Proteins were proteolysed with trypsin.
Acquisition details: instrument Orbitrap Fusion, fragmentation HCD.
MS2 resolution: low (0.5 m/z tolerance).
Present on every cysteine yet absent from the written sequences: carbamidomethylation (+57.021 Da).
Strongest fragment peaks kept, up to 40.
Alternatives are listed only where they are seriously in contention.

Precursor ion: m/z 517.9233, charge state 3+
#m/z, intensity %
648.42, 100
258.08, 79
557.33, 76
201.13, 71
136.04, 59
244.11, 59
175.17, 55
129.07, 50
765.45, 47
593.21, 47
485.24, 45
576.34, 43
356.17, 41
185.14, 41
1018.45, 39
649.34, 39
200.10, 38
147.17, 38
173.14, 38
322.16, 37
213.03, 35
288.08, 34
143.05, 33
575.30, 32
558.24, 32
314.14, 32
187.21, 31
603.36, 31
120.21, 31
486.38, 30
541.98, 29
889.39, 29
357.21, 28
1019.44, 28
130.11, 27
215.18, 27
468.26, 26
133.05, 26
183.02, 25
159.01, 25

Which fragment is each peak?
175.17 y1, 322.16 y2, 485.24 y3, 541.98 y8++, 201.13 b2, 258.08 b3, 183.02 b2-H2O, 173.14 a2, 468.26 y3-NH3 or y7-H2O++, 120.21 F immonium, 136.04 Y immonium

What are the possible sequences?
ISGLVEGTM(+15.99)YYFR (very strong)